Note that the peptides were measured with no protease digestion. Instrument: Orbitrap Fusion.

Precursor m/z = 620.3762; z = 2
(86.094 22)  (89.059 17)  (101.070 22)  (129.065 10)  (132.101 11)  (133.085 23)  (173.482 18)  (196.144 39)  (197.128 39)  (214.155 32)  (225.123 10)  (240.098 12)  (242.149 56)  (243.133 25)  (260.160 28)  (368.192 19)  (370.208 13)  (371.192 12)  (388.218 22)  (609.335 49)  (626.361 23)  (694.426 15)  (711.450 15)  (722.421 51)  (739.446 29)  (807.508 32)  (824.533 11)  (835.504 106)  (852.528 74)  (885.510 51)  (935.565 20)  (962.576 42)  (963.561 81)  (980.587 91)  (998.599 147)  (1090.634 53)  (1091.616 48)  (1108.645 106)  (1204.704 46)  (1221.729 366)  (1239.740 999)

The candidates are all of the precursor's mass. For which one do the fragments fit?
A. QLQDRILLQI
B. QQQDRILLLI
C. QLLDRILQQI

(C)
Totals of matched b and y ions: 7 for A, 2 for B and 11 for C.

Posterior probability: 99%
Peaks accounted for:
* 132.101 = y1
* 260.160 = y2
* 388.218 = y3
* 885.510 = y7
* 998.599 = y8
* 242.149 = b2
* 626.361 = b5
* 739.446 = b6
* 852.528 = b7
* 980.587 = b8
* 1108.645 = b9
* 243.133 = y2-NH3
* 370.208 = y3-H2O
* 371.192 = y3-NH3
* 225.123 = b2-NH3
* 609.335 = b5-NH3
* 722.421 = b6-NH3
* 835.504 = b7-NH3
* 962.576 = b8-H2O
* 963.561 = b8-NH3
* 1090.634 = b9-H2O
* 1091.616 = b9-NH3
* 101.070 = a1
* 214.155 = a2
* 711.450 = a6
* 824.533 = a7
* 1239.740 = precursor
* 86.094 = immonium L/I